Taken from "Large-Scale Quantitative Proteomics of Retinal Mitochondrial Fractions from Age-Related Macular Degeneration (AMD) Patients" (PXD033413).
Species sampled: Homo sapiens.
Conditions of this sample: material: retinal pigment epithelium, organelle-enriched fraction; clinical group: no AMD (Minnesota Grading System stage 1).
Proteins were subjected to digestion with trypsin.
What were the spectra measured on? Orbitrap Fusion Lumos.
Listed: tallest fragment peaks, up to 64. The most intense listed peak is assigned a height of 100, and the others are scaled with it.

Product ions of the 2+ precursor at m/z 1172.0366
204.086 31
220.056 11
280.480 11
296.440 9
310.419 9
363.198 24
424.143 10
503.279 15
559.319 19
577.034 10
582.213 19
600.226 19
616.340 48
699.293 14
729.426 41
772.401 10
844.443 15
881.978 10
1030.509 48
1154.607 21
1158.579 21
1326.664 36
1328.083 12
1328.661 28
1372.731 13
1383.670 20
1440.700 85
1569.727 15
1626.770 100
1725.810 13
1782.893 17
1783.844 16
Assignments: 363.20 [y3+], 559.32 [y5+], 616.34 [y6+], 729.43 [y7+], 844.44 [y8+], 1030.51 [y10+], 1158.58 [y11+], 1326.66 [y13+], 1383.67 [y14+], 1440.70 [y15+], 1569.73 [y16+], 1626.77 [y17+], 1725.81 [y18+], 1782.89 [y19+], 600.23 [b7-H2O+], 699.29 [b8-H2O+]
Candidate: EGGSETGVGEGGPAQGEDLGPVSTR
Confidence: 99%
Molecular formula: C94H151N29O41
Precursor error: -1.5 ppm
Bond coverage: 14 of 24
From protein: Sulfate anion transporter 1 (SLC26A1, Q9H2B4)
Organism: Homo sapiens
Neutral mass: 2342.059 Da
Order not fixed by the main ion series: E1-T6, P13-A14, G16-E17, P21-V22, S23-R25